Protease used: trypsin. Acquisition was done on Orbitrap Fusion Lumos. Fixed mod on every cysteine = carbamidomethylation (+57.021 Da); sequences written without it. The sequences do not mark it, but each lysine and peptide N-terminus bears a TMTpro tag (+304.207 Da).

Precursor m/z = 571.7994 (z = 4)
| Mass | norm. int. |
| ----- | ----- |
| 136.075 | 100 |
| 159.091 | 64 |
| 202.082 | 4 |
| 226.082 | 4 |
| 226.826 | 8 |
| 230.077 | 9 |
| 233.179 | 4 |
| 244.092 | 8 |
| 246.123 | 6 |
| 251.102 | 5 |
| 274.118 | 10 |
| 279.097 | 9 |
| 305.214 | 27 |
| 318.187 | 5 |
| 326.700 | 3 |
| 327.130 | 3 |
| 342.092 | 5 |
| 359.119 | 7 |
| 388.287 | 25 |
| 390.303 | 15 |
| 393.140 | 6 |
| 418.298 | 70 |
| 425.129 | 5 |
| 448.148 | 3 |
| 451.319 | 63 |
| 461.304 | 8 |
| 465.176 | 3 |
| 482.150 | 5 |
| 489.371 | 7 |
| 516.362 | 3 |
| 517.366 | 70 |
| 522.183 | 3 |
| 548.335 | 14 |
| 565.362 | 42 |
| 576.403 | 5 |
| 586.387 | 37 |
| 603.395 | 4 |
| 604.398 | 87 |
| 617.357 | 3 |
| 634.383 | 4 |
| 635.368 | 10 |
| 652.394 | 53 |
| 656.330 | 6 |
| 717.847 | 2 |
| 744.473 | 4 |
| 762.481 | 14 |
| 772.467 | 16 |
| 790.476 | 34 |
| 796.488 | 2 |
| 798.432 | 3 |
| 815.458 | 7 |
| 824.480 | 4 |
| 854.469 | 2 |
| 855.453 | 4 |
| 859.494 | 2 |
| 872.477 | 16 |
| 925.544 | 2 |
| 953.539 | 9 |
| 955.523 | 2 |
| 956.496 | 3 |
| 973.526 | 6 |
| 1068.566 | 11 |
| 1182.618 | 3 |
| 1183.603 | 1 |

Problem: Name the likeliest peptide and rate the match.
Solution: LVSWYDNETGYSNK
Probability: 0.99

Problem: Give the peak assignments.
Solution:
* 136.08 = imm. Y
* 159.09 = imm. W
* 202.08 = int SN
* 226.08 = int NE-H2O
* 230.08 = int DN
* 244.09 = int NE
* 246.12 = int SW-CO
* 251.10 = int YS
* 274.12 = int SW
* 279.10 = int YD
* 305.21 = tag ion
* 318.19 = y3-NH3++
* 326.70 = y3++
* 359.12 = int DNE
* 390.30 = a1
* 393.14 = int YDN
* 418.30 = b1
* 451.32 = y1
* 465.18 = int WYD
* 489.37 = a2
* 517.37 = b2
* 522.18 = int YDNE
* 548.34 = y2-NH3
* 565.36 = y2
* 576.40 = a3
* 586.39 = b3-H2O
* 604.40 = b3
* 634.38 = y3-H2O
* 635.37 = y3-NH3
* 652.39 = y3
* 762.48 = a4
* 772.47 = b4-H2O
* 790.48 = b4
* 798.43 = y4-NH3
* 815.46 = y4
* 854.47 = y5-H2O
* 855.45 = y5-NH3
* 872.48 = y5
* 925.54 = a5
* 953.54 = b5
* 955.52 = y6-H2O
* 956.50 = y6-NH3
* 973.53 = y6
* 1068.57 = b6
* 1182.62 = b7

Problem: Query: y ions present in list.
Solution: y1, y2, y3, y4, y5 and y6.

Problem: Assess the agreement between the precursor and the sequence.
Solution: With a calculated m/z of 571.7990, the error comes to +0.7 ppm.

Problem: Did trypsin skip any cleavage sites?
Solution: Missed sites: 0.